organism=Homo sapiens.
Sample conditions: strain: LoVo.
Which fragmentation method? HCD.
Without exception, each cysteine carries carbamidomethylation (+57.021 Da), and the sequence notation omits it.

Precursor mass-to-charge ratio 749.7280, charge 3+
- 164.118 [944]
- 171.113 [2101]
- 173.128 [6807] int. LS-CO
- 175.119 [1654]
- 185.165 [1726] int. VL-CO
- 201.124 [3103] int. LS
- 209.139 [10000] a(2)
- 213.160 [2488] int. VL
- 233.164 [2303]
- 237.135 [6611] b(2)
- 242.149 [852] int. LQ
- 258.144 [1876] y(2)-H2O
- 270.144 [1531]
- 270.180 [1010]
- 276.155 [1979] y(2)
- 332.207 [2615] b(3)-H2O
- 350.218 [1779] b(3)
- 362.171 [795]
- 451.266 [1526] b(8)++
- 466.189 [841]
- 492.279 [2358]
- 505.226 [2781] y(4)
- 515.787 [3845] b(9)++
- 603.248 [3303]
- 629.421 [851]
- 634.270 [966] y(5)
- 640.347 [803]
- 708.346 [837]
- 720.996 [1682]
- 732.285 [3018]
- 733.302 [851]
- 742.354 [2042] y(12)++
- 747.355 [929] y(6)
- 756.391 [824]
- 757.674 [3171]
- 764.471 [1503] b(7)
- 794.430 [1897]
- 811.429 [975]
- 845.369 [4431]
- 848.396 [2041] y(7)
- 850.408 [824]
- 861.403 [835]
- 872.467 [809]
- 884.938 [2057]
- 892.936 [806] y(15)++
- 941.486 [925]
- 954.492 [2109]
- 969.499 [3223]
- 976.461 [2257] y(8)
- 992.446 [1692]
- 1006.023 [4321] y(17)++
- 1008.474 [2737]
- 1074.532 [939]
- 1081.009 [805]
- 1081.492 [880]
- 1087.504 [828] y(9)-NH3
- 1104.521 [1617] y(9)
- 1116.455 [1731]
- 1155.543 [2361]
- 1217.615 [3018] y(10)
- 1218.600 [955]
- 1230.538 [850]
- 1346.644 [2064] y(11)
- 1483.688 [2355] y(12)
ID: HVLLSTIHELQQTLENDEK [very high, 99%]
Mass error: +3.5 ppm
Protein: THO complex subunit 7 (THOC7, Q6I9Y2)
Location: 168-186
Organism: Homo sapiens
Observed mass: 2246.162 Da